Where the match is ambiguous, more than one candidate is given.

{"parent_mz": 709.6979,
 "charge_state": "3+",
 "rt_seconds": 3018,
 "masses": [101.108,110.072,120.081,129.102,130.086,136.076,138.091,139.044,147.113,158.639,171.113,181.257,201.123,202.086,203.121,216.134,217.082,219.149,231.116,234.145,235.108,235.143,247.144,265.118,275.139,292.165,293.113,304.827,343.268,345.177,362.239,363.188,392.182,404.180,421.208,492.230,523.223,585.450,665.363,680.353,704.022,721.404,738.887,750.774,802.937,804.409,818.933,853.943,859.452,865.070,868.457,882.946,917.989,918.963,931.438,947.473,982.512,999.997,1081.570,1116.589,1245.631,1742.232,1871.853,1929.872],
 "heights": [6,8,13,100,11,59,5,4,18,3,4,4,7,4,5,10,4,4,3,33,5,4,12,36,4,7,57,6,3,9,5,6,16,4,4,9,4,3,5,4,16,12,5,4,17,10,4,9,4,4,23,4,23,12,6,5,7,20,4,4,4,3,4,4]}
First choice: none found
Measured neutral mass: 2126.072 Da

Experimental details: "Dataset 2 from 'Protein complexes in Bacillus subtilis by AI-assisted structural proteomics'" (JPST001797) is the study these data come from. Organism(s): Bacillus subtilis subsp. subtilis str. 168. Conditions of this sample: strain: 168; material: cell debris (insoluble fraction); treatment: in-cell crosslinking with DSSO; fraction: SCX 14. Peptides were produced with trypsin as the protease. The experiment used Q Exactive HF as its mass spectrometer.